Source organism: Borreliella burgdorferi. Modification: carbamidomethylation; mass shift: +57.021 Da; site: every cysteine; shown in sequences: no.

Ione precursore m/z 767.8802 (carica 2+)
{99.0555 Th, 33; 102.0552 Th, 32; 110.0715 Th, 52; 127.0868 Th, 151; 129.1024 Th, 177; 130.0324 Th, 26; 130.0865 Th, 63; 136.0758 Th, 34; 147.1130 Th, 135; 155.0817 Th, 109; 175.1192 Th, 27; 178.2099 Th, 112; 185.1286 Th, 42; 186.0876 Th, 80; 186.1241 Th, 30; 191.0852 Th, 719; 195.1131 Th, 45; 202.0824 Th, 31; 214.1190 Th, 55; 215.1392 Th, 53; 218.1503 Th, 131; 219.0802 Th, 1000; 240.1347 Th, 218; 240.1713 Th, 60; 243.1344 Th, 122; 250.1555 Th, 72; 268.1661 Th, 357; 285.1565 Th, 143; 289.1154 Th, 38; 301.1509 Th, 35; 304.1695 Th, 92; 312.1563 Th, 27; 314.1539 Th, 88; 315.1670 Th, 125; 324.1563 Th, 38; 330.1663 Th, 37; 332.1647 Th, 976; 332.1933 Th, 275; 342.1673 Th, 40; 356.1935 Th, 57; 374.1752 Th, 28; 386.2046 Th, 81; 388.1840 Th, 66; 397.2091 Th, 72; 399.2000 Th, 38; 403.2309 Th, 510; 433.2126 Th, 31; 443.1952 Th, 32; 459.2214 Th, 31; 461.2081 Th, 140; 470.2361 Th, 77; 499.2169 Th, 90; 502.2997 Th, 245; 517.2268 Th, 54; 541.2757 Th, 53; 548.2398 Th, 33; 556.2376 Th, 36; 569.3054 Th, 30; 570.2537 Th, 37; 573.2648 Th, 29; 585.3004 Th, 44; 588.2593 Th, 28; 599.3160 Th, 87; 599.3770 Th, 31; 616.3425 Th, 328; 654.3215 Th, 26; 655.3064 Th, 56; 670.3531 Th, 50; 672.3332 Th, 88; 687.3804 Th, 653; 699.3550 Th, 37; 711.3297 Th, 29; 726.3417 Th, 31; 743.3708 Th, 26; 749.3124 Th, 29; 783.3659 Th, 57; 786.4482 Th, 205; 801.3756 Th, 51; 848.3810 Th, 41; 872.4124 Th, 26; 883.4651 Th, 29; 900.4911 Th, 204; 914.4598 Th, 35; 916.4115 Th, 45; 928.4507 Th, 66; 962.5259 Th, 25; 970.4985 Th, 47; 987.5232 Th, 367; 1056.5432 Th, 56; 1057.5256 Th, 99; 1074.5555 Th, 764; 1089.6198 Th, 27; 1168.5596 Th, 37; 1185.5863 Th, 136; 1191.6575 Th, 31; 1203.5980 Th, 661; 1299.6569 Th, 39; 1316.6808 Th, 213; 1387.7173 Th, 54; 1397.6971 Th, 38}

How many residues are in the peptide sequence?
The peptide has 15 residues.

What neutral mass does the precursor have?
1533.746 Da, the result of (m/z minus 1.00728) times 2.

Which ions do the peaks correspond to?
102.0552: imm. E | 129.1024: y(1)-H2O | 130.0865: y(1)-NH3 | 147.1130: y(1) | 155.0817: b(2)-CH4SO | 185.1286: internal-AL | 186.0876: internal-AN | 186.1241: internal-NV-CO | 191.0852: a(2) | 202.0824: internal-SN | 214.1190: internal-NV | 215.1392: internal-LE-CO | 218.1503: y(2) | 219.0802: b(2) | 243.1344: internal-LE | 268.1661: b(3)-CH4SO | 285.1565: internal-NVA | 289.1154: internal-SSN | 301.1509: internal-SNV | 304.1695: a(3) | 312.1563: internal-LES-H2O | 314.1539: b(3)-H2O | 315.1670: y(3)-NH3 | 330.1663: internal-LES | 332.1647: b(3) | 332.1933: y(3) | 356.1935: internal-ANVA | 386.2046: y(4)-NH3 | 388.1840: internal-SSNV | 397.2091: b(4)-CH4SO | 399.2000: internal-NVAN | 403.2309: y(4) | 433.2126: a(4) | 443.1952: b(4)-H2O | 461.2081: b(4) | 502.2997: y(5) | 548.2398: b(5) | 599.3160: y(6)-NH3 | 616.3425: y(6) | 670.3531: y(7)-NH3 | 687.3804: y(7) | 749.3124: b(7) | 786.4482: y(8) | 848.3810: b(8) | 883.4651: y(9)-NH3 | 900.4911: y(9) | 970.4985: y(10)-NH3 | 987.5232: y(10) | 1056.5432: y(11)-H2O | 1057.5256: y(11)-NH3 | 1074.5555: y(11) | 1299.6569: y(13)-NH3 | 1316.6808: y(13) | 1387.7173: y(14)

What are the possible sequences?
M[Oxidation]ALESSNVANVANAK (confidence 99%)

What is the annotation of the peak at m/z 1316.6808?
m/z 1316.6808, ion y(13), the last 13 residues (LESSNVANVANAK), charge 1+.

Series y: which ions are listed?
y1, y2, y3, y4, y5, y6, y7, y8, y9, y10, y11, y13 and y14.